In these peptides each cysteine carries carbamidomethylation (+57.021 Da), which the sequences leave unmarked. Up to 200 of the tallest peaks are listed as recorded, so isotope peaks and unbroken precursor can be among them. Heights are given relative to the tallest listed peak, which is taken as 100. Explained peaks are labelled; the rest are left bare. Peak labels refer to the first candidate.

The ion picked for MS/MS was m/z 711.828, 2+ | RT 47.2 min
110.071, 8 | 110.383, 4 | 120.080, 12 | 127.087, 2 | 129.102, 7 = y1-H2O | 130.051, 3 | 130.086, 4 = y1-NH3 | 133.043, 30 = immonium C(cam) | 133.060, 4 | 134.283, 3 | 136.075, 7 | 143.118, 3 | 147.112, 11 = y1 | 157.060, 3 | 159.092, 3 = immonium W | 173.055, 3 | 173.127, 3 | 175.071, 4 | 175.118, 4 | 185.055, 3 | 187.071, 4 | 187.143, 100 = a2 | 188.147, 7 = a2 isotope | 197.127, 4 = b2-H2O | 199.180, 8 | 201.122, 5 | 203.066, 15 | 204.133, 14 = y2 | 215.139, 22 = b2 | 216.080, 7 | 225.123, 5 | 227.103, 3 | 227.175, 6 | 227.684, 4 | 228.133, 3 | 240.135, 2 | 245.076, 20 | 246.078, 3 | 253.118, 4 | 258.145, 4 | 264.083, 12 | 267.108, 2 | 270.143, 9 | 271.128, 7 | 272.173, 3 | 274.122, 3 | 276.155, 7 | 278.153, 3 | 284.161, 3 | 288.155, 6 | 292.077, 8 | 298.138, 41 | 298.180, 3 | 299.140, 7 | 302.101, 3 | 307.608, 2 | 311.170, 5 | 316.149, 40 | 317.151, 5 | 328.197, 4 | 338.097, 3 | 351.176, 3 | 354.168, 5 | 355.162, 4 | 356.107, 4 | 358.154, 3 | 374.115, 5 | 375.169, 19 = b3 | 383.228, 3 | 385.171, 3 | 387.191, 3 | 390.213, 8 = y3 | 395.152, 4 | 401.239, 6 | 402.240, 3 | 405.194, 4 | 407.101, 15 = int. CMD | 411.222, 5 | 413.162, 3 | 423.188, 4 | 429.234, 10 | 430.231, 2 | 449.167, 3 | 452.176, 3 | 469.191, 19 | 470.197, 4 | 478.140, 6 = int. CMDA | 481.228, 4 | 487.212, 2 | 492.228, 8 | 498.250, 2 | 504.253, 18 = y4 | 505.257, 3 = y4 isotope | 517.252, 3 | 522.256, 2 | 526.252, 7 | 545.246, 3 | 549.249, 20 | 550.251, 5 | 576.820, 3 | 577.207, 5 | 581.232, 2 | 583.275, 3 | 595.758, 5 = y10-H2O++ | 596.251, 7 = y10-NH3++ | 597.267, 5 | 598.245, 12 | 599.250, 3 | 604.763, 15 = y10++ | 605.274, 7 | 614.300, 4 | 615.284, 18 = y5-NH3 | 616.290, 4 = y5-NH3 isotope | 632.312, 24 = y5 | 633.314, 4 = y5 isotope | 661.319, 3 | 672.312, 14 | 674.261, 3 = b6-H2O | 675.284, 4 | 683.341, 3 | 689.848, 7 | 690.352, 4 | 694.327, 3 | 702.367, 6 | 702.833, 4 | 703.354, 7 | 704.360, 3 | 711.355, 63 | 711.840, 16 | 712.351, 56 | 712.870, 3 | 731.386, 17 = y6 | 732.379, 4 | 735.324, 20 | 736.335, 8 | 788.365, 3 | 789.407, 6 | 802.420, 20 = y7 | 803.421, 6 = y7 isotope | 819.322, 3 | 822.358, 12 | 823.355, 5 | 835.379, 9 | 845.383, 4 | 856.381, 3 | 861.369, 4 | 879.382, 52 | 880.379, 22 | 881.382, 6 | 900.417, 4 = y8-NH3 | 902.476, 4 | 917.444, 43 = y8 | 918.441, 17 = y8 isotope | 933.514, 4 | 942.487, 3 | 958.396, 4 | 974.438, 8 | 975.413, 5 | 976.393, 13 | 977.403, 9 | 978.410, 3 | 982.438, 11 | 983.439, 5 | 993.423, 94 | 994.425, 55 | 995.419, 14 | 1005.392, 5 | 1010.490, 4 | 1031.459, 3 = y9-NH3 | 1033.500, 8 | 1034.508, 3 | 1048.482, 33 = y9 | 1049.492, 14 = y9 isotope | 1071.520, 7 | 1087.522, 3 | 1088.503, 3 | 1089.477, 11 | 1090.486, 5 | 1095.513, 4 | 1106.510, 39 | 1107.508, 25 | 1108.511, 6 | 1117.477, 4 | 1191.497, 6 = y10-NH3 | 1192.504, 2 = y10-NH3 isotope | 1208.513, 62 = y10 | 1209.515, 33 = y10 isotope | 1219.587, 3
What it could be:
1. TICMDAVQNWGK (confidence 99%)
Modifications: only the fixed ones
Chemical formula: C60H95N17O19S2
Calculated monoisotopic mass: 1421.6432 Da
Backbone bonds with an ion: 10 of 11
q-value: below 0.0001
Organism: Homo sapiens

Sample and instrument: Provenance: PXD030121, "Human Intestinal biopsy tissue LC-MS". The sample was obtained from Homo sapiens. Experimental condition: material: colon biopsy tissue; clinical group: severe ulcerative colitis; treatment: none (no infliximab history). The peptides come from proteins digested with trypsin. Recorded with HCD fragmentation (instrument: Orbitrap Exploris 480).